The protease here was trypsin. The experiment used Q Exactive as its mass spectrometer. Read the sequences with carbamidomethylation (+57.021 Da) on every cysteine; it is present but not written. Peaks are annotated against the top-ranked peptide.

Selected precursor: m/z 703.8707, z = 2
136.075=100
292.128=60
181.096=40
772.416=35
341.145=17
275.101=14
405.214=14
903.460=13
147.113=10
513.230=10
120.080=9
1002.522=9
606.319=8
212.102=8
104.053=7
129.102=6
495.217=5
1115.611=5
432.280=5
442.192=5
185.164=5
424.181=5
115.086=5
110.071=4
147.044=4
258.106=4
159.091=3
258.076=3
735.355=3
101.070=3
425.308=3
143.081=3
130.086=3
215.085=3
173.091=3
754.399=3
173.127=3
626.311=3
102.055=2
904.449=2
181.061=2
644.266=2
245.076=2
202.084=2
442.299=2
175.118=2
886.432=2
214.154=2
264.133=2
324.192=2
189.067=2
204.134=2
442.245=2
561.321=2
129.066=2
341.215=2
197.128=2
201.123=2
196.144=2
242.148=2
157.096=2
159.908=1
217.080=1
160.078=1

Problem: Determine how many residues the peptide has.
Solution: A total of 12 residues.

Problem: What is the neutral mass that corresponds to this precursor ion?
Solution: Neutral mass: 1405.727 Da; formula: (m/z − 1.00728) × 2.

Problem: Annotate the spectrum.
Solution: y1 +K at 147.113, y4 +TAI at 432.280, y5 +E at 561.321, y7 +PN at 772.416, y8 +M at 903.460, y9 +V at 1002.522, y10 +L at 1115.611, b2 +YQ at 292.128, b3 +L at 405.214, y1-H2O at 129.102, y1-NH3 at 130.086, y7-H2O at 754.399, y8-NH3 at 886.432, b2-NH3 at 275.101, a2 at 264.133, internal TA at 173.091, internal PN at 212.102, internal QL-CO at 214.154, internal QL at 242.148, internal PNE at 341.145, internal QLV at 341.215, internal PNET at 442.192, internal PNETA at 513.230, internal PNETAI at 626.311, Q immonium at 101.070, E immonium at 102.055, M immonium at 104.053, Y immonium at 136.075

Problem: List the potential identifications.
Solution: YQLVMPNETAIK
Certainty: 0.99
Not ruled out: n/a

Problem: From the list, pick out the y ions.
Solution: y1, y4, y5, y7, y8, y9 and y10.

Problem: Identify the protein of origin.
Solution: PhoU domain-containing protein (HMPREF9195_01458, A0AA87NQD7, Treponema medium), residues 331 to 342.

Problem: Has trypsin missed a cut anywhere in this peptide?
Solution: None present.